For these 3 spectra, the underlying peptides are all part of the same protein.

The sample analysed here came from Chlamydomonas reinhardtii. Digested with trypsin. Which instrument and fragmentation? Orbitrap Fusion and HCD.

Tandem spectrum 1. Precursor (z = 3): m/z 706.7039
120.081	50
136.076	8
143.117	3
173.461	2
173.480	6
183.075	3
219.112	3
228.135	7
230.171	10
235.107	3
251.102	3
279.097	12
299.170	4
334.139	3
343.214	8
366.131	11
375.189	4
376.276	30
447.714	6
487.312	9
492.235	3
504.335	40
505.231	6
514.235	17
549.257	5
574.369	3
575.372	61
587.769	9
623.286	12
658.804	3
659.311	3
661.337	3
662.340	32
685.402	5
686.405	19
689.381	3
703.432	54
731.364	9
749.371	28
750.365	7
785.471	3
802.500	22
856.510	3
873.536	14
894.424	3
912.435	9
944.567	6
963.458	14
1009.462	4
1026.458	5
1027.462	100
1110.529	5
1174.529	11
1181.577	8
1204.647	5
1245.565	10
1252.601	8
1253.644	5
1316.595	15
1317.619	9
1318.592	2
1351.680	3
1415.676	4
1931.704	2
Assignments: 376.276 is y1, 504.335 is y2, 575.372 is y3, 703.432 is y4, 802.500 is y5, 873.536 is y6, 944.567 is y7, 492.235 is b2, 549.257 is b3, 662.340 is b4, 749.371 is b5, 912.435 is b6, 1027.462 is b7, 1174.529 is b8, 1245.565 is b9, 1316.595 is b10, 1415.676 is b11, 487.312 is y2-NH3, 686.405 is y4-NH3, 785.471 is y5-NH3, 856.510 is y6-NH3, 731.364 is b5-H2O, 894.424 is b6-H2O, 963.458 is b7-CH4SO, 1110.529 is b8-CH4SO, 1181.577 is b9-CH4SO, 1252.601 is b10-CH4SO, 1351.680 is b11-CH4SO, 219.112 is internal FA, 228.135 is internal VQ, 251.102 is internal SY, 279.097 is internal YD, 299.170 is internal AVQ, 334.139 is internal DFA, 366.131 is internal SYD, 120.081 is immonium F, 136.076 is immonium Y, 230.171 is whole tag
Top candidate: [+229.1629]-M[+15.9949]DGLSYDFAAVQAQK[+229.1629] [99%]

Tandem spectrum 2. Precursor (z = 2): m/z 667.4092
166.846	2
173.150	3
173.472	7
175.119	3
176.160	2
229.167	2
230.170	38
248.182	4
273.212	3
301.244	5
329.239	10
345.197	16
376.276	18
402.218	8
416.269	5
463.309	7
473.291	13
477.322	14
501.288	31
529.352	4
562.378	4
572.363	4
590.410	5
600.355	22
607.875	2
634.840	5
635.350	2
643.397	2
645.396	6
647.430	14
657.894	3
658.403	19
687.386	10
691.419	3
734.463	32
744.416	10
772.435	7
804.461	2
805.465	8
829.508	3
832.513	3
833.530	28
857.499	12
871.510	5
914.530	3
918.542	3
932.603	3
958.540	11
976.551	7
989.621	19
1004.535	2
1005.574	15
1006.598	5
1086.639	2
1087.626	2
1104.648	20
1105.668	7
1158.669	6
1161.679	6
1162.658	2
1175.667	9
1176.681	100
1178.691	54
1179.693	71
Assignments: 376.276 is y1, 477.322 is y2, 590.410 is y3, 647.430 is y4, 734.463 is y5, 833.530 is y6, 932.603 is y7, 989.621 is y8, 345.197 is b1, 402.218 is b2, 501.288 is b3, 600.355 is b4, 687.386 is b5, 744.416 is b6, 857.499 is b7, 958.540 is b8, 473.291 is a3, 572.363 is a4, 658.403 is prec-H2O++, 230.170 is whole tag
Top candidate: [+229.1629]-DGVVSGLTK[+229.1629] [99%]

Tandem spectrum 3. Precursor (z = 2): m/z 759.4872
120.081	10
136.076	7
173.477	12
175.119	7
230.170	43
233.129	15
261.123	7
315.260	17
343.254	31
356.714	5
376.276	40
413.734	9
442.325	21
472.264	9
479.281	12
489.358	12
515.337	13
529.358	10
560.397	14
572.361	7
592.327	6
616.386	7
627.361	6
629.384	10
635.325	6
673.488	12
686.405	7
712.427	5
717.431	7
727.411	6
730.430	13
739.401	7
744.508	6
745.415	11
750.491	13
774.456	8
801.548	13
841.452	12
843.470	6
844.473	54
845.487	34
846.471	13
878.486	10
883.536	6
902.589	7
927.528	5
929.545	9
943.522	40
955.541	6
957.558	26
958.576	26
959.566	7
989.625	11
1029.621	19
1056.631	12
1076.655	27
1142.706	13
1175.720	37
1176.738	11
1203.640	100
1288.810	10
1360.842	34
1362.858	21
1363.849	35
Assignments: 376.276 is y1, 489.358 is y2, 560.397 is y3, 673.488 is y4, 744.508 is y5, 801.548 is y6, 902.589 is y7, 989.625 is y8, 1076.655 is y9, 1175.720 is y10, 343.254 is b1, 442.325 is b2, 529.358 is b3, 616.386 is b4, 717.431 is b5, 774.456 is b6, 845.487 is b7, 958.576 is b8, 1029.621 is b9, 1142.706 is b10, 315.260 is a1, 750.491 is prec-H2O++, 230.170 is whole tag
Top candidate: [+229.1629]-IVSSTGALALK[+229.1629] [99%]

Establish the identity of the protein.
Dihydrolipoyl dehydrogenase (CHLRE_18g749847v5, A8J1T4).

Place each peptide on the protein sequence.
MDGLSYDFAAVQAQK (108-122), DGVVSGLTK (123-131), IVSSTGALALK (195-205).

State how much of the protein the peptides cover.
7% coverage, from 35 of 502 residues.